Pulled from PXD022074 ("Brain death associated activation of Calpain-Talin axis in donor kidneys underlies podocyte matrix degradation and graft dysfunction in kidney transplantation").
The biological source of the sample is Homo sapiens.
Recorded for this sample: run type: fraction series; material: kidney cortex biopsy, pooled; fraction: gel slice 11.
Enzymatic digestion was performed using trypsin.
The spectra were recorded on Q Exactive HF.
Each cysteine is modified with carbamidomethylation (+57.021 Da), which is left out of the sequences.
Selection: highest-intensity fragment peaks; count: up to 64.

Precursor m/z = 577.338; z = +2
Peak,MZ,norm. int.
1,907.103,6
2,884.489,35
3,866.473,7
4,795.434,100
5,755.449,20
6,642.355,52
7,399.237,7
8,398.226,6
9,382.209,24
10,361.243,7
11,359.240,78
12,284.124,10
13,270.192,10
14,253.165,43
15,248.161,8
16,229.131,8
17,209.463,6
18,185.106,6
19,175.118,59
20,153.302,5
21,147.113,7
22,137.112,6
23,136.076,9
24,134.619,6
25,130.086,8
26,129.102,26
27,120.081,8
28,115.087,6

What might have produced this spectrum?
- LRELPADLAR - 0.99

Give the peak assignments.
* 175.118 = y1
* 229.131 = y2-NH3
* 253.165 = b2-NH3
* 270.192 = b2
* 284.124 = internal-PAD
* 359.240 = y3
* 382.209 = b3-NH3
* 398.226 = b7²⁺
* 399.237 = b3
* 642.355 = y6
* 755.449 = y7
* 795.434 = b7
* 866.473 = y8-H2O
* 884.489 = y8

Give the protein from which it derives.
Leucine-rich repeat-containing protein 47 (LRRC47, Q8N1G4), residues 141 to 150.